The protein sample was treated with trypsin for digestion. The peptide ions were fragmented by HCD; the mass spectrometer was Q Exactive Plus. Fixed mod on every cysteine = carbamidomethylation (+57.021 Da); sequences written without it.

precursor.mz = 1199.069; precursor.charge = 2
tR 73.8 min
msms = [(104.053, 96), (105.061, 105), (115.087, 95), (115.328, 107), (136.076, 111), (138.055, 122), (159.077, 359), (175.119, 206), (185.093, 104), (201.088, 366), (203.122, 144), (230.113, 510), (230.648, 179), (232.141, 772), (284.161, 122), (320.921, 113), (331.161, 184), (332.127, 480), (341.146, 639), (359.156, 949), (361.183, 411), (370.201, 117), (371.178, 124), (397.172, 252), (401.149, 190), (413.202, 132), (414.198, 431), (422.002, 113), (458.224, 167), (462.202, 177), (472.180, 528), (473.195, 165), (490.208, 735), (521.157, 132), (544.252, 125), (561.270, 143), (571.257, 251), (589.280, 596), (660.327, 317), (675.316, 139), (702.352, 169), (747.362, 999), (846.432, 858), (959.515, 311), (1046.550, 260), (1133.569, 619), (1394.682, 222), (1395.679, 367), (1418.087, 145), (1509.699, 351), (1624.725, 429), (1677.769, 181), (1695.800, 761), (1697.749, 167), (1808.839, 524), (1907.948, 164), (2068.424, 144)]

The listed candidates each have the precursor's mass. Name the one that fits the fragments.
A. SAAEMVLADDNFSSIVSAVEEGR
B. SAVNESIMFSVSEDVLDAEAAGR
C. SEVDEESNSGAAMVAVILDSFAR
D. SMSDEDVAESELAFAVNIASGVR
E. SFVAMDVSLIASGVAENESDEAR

Answer: A
A count of matched b and y ions gives 19 for A, 3 for B, 1 for C, 1 for D and 1 for E.

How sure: very high, 99%
Annotation: 104.053 [imm. M]; 159.077 [b2]; 175.119 [y1]; 201.088 [internal-AE]; 230.113 [b3]; 232.141 [y2]; 331.161 [a4]; 332.127 [internal-AEM]; 341.146 [b4-H2O]; 359.156 [b4]; 361.183 [y3]; 472.180 [b5-H2O]; 473.195 [y4-NH3]; 571.257 [b6-H2O]; 660.327 [y6]; 702.352 [b7]; 747.362 [y7]; 846.432 [y8]; 959.515 [y9]; 1046.550 [y10]; 1133.569 [y11]; 1394.682 [y13]; 1395.679 [y13 M+1]; 1509.699 [y14]; 1624.725 [y15]; 1677.769 [y16-H2O]; 1695.800 [y16]; 1808.839 [b18]; 1907.948 [y18]